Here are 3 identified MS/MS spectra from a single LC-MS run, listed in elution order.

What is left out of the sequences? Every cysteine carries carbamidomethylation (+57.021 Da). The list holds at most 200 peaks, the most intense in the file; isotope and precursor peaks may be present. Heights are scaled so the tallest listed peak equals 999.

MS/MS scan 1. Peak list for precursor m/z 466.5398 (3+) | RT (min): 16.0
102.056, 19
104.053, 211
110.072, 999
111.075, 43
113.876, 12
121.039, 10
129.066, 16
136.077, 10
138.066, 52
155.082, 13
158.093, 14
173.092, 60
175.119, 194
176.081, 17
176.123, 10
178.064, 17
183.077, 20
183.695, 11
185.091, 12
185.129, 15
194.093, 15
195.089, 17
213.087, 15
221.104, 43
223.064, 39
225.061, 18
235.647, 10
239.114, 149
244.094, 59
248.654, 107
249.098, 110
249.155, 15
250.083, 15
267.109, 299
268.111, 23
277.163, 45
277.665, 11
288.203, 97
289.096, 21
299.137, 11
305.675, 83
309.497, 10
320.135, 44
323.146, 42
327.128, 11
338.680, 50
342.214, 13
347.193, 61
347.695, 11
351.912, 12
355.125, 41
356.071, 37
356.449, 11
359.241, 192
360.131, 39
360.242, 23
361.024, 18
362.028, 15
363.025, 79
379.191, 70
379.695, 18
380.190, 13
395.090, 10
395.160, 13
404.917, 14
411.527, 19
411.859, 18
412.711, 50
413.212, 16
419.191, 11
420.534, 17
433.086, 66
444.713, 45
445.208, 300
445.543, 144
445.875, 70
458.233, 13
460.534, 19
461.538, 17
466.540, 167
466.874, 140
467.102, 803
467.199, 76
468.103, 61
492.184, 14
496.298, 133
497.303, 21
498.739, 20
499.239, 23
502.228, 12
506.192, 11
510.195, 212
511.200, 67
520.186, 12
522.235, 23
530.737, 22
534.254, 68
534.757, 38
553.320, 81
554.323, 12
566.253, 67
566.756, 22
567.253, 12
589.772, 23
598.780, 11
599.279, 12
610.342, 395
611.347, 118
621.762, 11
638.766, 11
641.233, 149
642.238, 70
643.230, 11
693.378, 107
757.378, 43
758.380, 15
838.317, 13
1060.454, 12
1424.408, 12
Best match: HEAGDMM(ox)GGHAIR
Estimated confidence: almost certain, 99%
Chemical formula: C55H88N20O19S2; Mass error: -0.0 ppm; Matched intensity: 74%
Annotation: y1 175.119; y2 288.203; y3 359.241; y4 496.298; y4^2 248.654; y5 553.320; y5^2 277.163; y6 610.342; y6^2 305.675; y7 757.378; y7^2 379.191; y8^2 444.713; y9^2 502.228; y10 1060.454; y10^2 530.737; y11^2 566.253; b2 267.109; b5 510.195; b6 641.233; b10^2 520.186; y1-NH3 158.093; y3-NH3 342.214; y7-CH4SO 693.378; y7-CH4SO^2 347.193; y8-CH4SO^2 412.711; y10-CH4SO^2 498.739; y11-CH4SO^2 534.254; b2-H2O 249.098; b3-H2O 320.135; b5-H2O 492.184; b9-CH4SO 838.317; a2 239.114; prec-CH4SO^3 445.208; prec-H2O^3 460.534; prec^3 466.540; int AG 129.066; int AI 185.129; int GH 195.089; int AGD 244.094; int GGHA 323.146; E immonium 102.056; M immonium 104.053; H immonium 110.072; H immonium 13C 111.075; y1 13C 176.123; y4^2 13C 249.155; b2 13C 268.111; y5^2 13C 277.665; y7-CH4SO^2 13C 347.695; y3 13C 360.242; y7^2 13C 379.695; y8-CH4SO^2 13C 413.212; prec-CH4SO^3 13C 445.543; prec-CH4SO^3 13C2 445.875; prec^3 13C 466.874; y4 13C 497.303; y10-CH4SO^2 13C 499.239; b5 13C 511.200; y11-CH4SO^2 13C 534.757; y5 13C 554.323; y11^2 13C 566.756; y11^2 13C2 567.253; y6 13C 611.347; b6 13C 642.238; y7 13C 758.380

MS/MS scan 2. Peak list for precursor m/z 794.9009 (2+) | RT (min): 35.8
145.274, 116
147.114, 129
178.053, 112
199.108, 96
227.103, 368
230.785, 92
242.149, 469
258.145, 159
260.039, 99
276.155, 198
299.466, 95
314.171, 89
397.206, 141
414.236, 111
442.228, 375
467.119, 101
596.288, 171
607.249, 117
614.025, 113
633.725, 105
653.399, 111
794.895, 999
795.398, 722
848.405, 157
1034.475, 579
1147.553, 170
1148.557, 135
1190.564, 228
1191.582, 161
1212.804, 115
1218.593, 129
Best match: AGLEAIGNQKDTDEK
Estimated confidence: highly likely, 90%
Chemical formula: C65H109N19O27; Mass error: +8.3 ppm; Matched intensity: 65%
Annotation: y1 147.114; y2 276.155; y5 607.249; y9 1034.475; y10 1147.553; y11 1218.593; b3 242.149; b5 442.228; y2-H2O 258.145; a5 414.236; prec^2 794.895; int LEA 314.171; prec^2 13C 795.398; y10 13C 1148.557

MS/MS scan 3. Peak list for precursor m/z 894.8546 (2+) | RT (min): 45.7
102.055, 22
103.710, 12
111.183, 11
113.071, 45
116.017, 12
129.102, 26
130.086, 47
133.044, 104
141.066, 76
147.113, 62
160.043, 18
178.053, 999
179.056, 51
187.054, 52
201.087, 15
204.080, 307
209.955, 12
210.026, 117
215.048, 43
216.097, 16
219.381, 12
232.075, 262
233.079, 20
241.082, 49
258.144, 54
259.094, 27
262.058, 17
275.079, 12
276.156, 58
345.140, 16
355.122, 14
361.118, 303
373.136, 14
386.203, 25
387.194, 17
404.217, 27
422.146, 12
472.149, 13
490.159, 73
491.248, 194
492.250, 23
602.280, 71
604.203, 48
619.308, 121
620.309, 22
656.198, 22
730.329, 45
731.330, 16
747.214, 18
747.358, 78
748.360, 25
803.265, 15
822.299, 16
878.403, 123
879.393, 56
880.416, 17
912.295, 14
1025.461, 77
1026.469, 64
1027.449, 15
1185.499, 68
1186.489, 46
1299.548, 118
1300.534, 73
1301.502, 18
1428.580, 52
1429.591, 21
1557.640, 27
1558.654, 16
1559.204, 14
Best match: CAEENCFMQQSQEK
Estimated confidence: almost certain, 99%
Chemical formula: C70H109N21O28S3; Mass error: +1.9 ppm; Matched intensity: 61%
Annotation: y1 147.113; y2 276.156; y3 404.217; y4 491.248; y5 619.308; y6 747.358; y7 878.403; y8 1025.461; y9 1185.499; y10 1299.548; y11 1428.580; y12 1557.640; b2 232.075; b3 361.118; b4 490.159; b5 604.203; y1-H2O 129.102; y1-NH3 130.086; y2-H2O 258.144; y3-H2O 386.203; y3-NH3 387.194; y5-NH3 602.280; y6-NH3 730.329; b4-H2O 472.149; b6-NH3 747.214; a1 133.044; a2 204.080; int AE 201.087; int QS 216.097; int EE-H2O 241.082; int EE 259.094; int NC 275.079; int SQE 345.140; int EEN-H2O 355.122; int EEN 373.136; int NCF 422.146; E immonium 102.055; b2 13C 233.079; y4 13C 492.250; y5 13C 620.309; y6-NH3 13C 731.330; y6 13C 748.360; y8 13C 1026.469; y11 13C 1429.591; y12 13C 1558.654

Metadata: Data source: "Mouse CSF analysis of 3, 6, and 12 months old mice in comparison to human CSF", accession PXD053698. Species in the dataset: Homo sapiens and Mus musculus. Conditions of this sample: material: cerebrospinal fluid. Digestion: trypsin. Acquisition: HCD on Q Exactive.